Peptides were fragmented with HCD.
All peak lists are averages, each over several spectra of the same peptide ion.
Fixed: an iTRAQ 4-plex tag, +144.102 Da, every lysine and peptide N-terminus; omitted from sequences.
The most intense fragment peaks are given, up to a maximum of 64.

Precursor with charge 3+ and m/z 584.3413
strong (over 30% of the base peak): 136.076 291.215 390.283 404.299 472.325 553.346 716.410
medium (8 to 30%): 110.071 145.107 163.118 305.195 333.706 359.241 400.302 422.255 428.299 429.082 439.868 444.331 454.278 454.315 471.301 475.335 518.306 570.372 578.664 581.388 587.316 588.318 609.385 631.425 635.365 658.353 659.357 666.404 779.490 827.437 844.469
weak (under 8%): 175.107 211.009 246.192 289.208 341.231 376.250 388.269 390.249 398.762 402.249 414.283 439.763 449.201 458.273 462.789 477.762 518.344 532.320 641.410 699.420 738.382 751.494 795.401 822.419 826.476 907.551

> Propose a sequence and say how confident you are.
- LTLHGLQQYYVK, probability 0.99

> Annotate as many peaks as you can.
291.215 = y1, 390.283 = y2, 553.346 = y3, 716.410 = y4, 844.469 = y5, 359.241 = b2, 472.325 = b3, 609.385 = b4, 305.195 = b4++, 666.404 = b5, 333.706 = b5++, 779.490 = b6, 390.249 = b6++, 907.551 = b7, 454.278 = b7++, 518.306 = b8++, 827.437 = y5-NH3, 341.231 = b2-H2O, 454.315 = b3-H2O, 444.331 = a3, 581.388 = a4, 751.494 = a6, 578.664 = prec-NH3+++, 110.071 = immonium H, 136.076 = immonium Y, 145.107 = tag ion

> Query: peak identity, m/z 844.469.
m/z 844.469 corresponds to y5, i.e. the last 5 residues (QYYVK), charge 1+.

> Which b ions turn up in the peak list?
b2, b3, b4, b5, b6, b7 and b8.

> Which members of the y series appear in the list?
y1, y2, y3, y4 and y5.